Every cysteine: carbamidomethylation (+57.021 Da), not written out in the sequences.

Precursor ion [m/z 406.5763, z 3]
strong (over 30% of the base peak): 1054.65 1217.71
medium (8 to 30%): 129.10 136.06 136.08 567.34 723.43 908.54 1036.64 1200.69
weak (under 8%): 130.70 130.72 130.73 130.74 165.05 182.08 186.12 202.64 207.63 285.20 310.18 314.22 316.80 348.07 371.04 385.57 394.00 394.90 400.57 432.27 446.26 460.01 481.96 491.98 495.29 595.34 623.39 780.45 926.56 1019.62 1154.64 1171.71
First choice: RKFYKGKKY
Confidence: very high, 99%
Calculated monoisotopic mass: 1216.7081 Da
Precursor error: -0.8 ppm
Explained intensity: 64%
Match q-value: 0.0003
Protein's organism: Homo sapiens
Measured neutral mass: 1216.707 Da
Order not fixed by the main ion series: R1-K2
What each peak is: y1 (182.08) | y2 (310.18) | y4 (495.29) | y5 (623.39) | b2 (285.20) | b3 (432.27) | b4 (595.34) | b5 (723.43) | b6 (780.45) | b7 (908.54) | b8 (1036.64) | b3-H2O(2+) (207.63) | b7-NH3(2+) (446.26) | b8-NH3 (1019.62) | a4 (567.34) | precursor-H2O(3+) (400.57) | precursor (1217.71) | int(KGK) (314.22) | immonium Y (136.08)

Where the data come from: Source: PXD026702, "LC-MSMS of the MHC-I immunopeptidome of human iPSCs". This sample is of Homo sapiens origin. Proteolytic digestion was not part of the sample preparation. Mass spectrometer used: Q Exactive HF.